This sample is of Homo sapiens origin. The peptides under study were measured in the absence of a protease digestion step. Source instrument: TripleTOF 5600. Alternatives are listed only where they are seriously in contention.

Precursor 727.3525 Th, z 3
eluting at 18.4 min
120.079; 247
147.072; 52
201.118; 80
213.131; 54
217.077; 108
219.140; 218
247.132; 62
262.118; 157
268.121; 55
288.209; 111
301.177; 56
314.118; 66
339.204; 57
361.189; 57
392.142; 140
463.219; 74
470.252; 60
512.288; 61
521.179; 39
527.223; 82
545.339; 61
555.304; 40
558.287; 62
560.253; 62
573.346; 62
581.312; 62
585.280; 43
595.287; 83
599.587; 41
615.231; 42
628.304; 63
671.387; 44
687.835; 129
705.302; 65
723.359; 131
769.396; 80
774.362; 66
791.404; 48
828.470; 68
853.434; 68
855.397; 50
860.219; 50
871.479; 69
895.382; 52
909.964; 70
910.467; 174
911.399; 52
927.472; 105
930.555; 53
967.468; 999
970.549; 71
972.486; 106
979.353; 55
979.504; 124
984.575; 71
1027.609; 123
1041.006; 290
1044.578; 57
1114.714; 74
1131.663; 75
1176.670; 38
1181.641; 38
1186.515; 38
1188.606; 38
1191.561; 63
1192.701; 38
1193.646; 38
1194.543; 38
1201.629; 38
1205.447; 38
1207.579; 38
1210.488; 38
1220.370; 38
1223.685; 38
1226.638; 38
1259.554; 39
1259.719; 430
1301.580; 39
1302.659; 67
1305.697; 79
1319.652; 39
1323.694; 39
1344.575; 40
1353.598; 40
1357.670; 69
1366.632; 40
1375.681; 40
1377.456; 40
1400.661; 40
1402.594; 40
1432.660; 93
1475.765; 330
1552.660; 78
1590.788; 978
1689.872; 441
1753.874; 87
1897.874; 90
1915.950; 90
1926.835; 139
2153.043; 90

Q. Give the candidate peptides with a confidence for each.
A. VFDEVDTDQSGVLSDREIR
Posterior probability: 0.99
Next best: n/a

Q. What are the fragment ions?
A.
- y2, 288.209
- y4, 573.346
- y9, 1044.578
- y10, 1131.663
- y11, 1259.719
- y12(2+), 687.835
- y13, 1475.765
- y14, 1590.788
- y15, 1689.872
- y16(2+), 909.964
- y17(2+), 967.468
- y18(2+), 1041.006
- b6, 705.302
- y7-NH3, 871.479
- y8-NH3, 970.549
- y12-NH3, 1357.670
- y17-H2O, 1915.950
- imm(F), 120.079